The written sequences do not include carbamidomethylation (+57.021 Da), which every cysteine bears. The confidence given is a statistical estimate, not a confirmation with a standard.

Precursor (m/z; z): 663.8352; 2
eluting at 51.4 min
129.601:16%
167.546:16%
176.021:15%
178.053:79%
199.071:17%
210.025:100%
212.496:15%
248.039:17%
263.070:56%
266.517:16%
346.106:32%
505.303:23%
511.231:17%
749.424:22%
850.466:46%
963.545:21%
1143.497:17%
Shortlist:
- M(ox)DTLTMLTSGIK 0.90
Modifications: oxidation on M1
Molecular formula: C55H99N13O20S2
Mass error: -0.9 ppm
Intensity explained: 41%
Bond coverage: 5 of 11
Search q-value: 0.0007
Peak identities:
y5: 505.303
y7: 749.424
y8: 850.466
y9: 963.545
b2: 263.070
b2-CH4SO: 199.071
b3-H2O: 346.106

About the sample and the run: enzyme=trypsin. Measured on Q Exactive (HCD).